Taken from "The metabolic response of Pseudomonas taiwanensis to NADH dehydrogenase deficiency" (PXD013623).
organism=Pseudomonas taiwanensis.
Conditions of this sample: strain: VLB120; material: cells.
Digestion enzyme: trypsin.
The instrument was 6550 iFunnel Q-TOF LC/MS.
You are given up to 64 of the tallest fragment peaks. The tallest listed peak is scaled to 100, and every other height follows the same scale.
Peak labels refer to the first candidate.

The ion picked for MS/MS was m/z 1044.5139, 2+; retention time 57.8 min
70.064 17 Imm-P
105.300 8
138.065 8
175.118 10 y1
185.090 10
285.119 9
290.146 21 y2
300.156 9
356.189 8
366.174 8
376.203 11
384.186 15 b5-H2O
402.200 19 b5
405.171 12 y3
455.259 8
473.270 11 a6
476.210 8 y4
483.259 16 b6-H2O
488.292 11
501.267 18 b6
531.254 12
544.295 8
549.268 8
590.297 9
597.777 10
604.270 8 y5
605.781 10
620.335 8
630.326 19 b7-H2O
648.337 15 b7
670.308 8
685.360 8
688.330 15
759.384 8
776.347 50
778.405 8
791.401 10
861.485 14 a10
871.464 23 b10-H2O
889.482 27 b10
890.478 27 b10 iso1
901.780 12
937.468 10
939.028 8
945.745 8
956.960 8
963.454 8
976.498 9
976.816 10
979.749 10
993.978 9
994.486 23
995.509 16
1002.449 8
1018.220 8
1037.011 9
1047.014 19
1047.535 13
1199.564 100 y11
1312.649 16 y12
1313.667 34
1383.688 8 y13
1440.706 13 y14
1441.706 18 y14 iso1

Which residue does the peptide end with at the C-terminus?
R, arginine.

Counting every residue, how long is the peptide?
21 amino acid residues.

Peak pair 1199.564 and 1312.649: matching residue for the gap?
Between the peaks lies a gap of 113.085, matching leucine or isoleucine (L/I), for which the residue mass is 113.084.

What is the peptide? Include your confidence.
VSAGSVFGALPLNVGDQADDR
Chance of being right: 99%

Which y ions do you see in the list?
y1, y2, y3, y4, y5, y11, y12, y13 and y14.

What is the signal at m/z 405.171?
It is y3 at m/z 405.171: the last 3 residues (DDR), charge 1+.

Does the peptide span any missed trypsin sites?
There are none.